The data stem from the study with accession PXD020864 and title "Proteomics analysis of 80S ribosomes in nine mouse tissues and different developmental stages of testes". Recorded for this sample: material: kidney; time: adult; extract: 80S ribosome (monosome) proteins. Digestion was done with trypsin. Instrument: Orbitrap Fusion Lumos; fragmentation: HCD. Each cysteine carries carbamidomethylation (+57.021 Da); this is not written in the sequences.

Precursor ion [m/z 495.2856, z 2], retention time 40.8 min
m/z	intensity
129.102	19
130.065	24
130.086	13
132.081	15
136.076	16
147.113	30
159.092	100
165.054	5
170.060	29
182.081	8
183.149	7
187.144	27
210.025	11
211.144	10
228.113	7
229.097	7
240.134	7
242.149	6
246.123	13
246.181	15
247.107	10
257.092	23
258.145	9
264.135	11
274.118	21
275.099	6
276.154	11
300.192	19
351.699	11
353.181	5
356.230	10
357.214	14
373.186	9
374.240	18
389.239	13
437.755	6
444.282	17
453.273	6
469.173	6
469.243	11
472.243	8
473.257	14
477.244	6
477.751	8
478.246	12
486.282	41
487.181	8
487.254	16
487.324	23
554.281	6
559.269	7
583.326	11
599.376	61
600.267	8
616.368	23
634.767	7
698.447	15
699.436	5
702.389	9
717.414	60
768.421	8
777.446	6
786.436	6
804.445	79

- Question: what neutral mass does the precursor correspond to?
  988.557 Da, where the mass equals 2 times (m/z − 1.00728).

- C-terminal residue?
  Residue: lysine (K).

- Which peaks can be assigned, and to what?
  y5 (599.376); p-H2O++ (486.282); y1 (147.113); b2-H2O (274.118); y1-H2O (129.102); y5++ (300.192); imm Y (136.076); y6 (698.447); y3 (389.239); y1-NH3 (130.086); a2 (264.135); b5-H2O (583.326); y2 (276.154); y2-H2O (258.145); b3-H2O (373.186); internal PIIE (453.273)

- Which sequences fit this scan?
  QYVPIIEK (0.99)